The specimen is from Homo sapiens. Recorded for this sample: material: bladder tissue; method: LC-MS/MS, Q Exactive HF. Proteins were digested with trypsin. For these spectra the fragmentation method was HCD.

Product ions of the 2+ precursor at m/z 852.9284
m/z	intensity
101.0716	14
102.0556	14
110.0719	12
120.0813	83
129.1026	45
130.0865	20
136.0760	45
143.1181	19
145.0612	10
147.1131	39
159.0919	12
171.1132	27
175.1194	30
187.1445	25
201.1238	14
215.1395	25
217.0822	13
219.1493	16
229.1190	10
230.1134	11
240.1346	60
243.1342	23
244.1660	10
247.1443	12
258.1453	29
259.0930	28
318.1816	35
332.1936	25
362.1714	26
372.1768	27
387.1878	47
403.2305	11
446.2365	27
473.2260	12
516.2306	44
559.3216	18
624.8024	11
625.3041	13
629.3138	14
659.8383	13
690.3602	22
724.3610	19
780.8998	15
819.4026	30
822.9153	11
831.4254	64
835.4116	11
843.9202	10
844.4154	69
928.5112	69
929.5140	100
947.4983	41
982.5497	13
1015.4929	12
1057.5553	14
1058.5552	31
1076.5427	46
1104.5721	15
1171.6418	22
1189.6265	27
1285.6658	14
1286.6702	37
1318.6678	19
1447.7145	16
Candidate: [+43.0058]-TIEELEKEMLNGQK
Confidence in the match: 0.99
Modifications: carbamylation on the N-terminus
Formula: C71H121N19O27S
From protein: Glycerol-3-phosphate dehydrogenase 1-like protein (GPD1L, Q8N335)
Position in protein: 285-298
Protein's organism: Homo sapiens
Precursor neutral mass: 1703.842 Da
Order taken from the database: G12-Q13
Peak identities:
101.0716	14	imm(Q)
102.0556	14	imm(E)
110.0719	12	n/a
120.0813	83	n/a
129.1026	45	y1-H2O
130.0865	20	y1-NH3
136.0760	45	n/a
143.1181	19	n/a
145.0612	10	b1
147.1131	39	y1
159.0919	12	n/a
171.1132	27	n/a
175.1194	30	n/a
187.1445	25	n/a
201.1238	14	n/a
215.1395	25	n/a
217.0822	13	n/a
219.1493	16	n/a
229.1190	10	n/a
230.1134	11	n/a
240.1346	60	b2-H2O
243.1342	23	n/a
244.1660	10	n/a
247.1443	12	n/a
258.1453	29	b2
259.0930	28	n/a
318.1816	35	n/a
332.1936	25	y3
362.1714	26	n/a
372.1768	27	internal-IEE
387.1878	47	b3
403.2305	11	n/a
446.2365	27	y4
473.2260	12	n/a
516.2306	44	b4
559.3216	18	y5
624.8024	11	n/a
625.3041	13	n/a
629.3138	14	b5
659.8383	13	y11^2
690.3602	22	y6
724.3610	19	y12^2
780.8998	15	y13^2
819.4026	30	y7
822.9153	11	n/a
831.4254	64	n/a
835.4116	11	n/a
843.9202	10	p-H2O^2
844.4154	69	p-NH3^2
928.5112	69	n/a
929.5140	100	n/a
947.4983	41	y8
982.5497	13	n/a
1015.4929	12	b8
1057.5553	14	n/a
1058.5552	31	n/a
1076.5427	46	y9
1104.5721	15	n/a
1171.6418	22	n/a
1189.6265	27	y10
1285.6658	14	n/a
1286.6702	37	n/a
1318.6678	19	y11
1447.7145	16	y12